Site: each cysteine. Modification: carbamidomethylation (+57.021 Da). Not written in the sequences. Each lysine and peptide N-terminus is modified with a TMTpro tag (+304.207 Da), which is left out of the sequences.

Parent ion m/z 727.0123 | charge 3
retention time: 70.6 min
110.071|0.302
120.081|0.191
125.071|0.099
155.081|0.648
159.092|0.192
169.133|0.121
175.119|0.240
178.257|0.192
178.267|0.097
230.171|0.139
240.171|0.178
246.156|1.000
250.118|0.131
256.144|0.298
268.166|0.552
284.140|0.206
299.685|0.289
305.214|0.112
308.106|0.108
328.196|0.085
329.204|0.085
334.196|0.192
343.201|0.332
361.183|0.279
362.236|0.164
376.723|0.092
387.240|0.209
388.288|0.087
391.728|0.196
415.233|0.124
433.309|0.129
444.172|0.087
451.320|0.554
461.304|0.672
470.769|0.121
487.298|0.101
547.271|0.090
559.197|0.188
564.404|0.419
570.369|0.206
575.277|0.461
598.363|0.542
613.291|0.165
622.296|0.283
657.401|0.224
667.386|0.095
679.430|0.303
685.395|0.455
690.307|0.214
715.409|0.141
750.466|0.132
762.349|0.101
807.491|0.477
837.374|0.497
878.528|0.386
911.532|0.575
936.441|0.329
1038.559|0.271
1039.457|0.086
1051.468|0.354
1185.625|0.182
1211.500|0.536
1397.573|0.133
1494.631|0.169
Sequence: GVHSPWCDVFDVDDAR (99%)
Precursor error: +1.2 ppm | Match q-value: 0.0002 | Organism: Mus musculus | Observed mass: 2178.015 Da
Annotation: 110.071 immonium H | 120.081 immonium F | 159.092 immonium W | 175.119 y1 | 246.156 y2 | 256.144 internal PW-CO | 284.140 internal PW | 299.685 b3²⁺ | 305.214 cleaved tag | 334.196 b4-H2O²⁺ | 343.201 b4²⁺ | 361.183 y3 | 362.236 b1 | 391.728 b5²⁺ | 433.309 a2 | 444.172 internal PWC | 461.304 b2 | 559.197 internal PWCD | 570.369 a3 | 575.277 y5 | 598.363 b3 | 613.291 b8-H2O²⁺ | 622.296 b8²⁺ | 657.401 a4 | 667.386 b4-H2O | 685.395 b4 | 690.307 y6 | 837.374 y7 | 936.441 y8 | 1051.468 y9 | 1211.500 y10 | 1397.573 y11 | 1494.631 y12

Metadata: Taxonomy: Mus musculus. The proteins were cleaved with trypsin. The mass spectrometer used was Orbitrap Fusion Lumos, with HCD as the fragmentation method.